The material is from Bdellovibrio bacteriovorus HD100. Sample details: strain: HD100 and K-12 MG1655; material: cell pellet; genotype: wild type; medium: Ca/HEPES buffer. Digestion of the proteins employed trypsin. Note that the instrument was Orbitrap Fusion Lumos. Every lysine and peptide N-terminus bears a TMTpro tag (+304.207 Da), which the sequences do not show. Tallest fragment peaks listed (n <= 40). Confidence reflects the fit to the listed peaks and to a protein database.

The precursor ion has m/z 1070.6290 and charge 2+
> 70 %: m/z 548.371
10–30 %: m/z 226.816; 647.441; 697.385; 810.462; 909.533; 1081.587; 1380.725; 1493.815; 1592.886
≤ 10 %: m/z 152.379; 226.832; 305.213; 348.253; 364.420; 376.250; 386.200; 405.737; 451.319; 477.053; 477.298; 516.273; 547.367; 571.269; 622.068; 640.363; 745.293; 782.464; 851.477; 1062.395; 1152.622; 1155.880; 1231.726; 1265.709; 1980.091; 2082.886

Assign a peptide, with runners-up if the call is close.
ATYGIVGDALDIVPK
Confidence: 99%

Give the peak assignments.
{"y1": 451.319, "y2": 548.371, "y3": 647.441, "y9": 1231.726, "b1": 376.250, "b2": 477.298, "b3": 640.363, "b4": 697.385, "b5": 810.462, "b6": 909.533, "b8": 1081.587, "b9": 1152.622, "b10": 1265.709, "b11": 1380.725, "b12": 1493.815, "b13": 1592.886, "a1": 348.253, "whole tag": 305.213}

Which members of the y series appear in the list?
y1, y2, y3 and y9.